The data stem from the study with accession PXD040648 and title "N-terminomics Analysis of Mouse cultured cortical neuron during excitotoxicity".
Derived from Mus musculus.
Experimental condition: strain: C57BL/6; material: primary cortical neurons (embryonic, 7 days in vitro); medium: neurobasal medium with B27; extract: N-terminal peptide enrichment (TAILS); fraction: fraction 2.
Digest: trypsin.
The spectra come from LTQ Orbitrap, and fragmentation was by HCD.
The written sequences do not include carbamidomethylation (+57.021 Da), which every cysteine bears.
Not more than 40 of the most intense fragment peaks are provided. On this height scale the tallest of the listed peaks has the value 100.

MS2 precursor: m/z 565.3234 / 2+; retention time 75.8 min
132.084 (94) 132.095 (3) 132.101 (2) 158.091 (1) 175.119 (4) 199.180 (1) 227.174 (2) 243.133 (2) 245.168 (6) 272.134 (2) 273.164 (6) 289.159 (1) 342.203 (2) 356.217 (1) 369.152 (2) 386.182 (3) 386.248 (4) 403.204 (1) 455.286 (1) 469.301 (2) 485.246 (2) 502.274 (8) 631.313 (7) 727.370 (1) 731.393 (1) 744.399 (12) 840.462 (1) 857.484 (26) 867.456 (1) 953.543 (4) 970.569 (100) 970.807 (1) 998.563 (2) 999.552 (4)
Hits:
- [Dimethyl]-MILLEVNNR (highly likely)
Formula: C49H88N14O14S
Theoretical neutral mass: 1128.6325 Da
Mass error: -0.2 ppm
Intensity explained: 95%
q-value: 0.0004
Measured neutral mass: 1128.632 Da
Annotation:
970.569  y_8
132.084  a_1
857.484  y_7
744.399  y_6
502.274  y_4
631.313  y_5
273.164  b_2
245.168  a_2
953.543  y_8-NH3
175.119  y_1
386.248  b_3
386.182  y_3-NH3
469.301  internal-ILLE
227.174  internal-IL
272.134  y_2-NH3
485.246  y_4-NH3
342.203  internal-LEV
243.133  internal-LE
356.217  internal-LLE
840.462  y_7-NH3
403.204  y_3
727.370  y_6-NH3
455.286  internal-LLEV
289.159  y_2
199.180  internal-IL-CO
158.091  y_1-NH3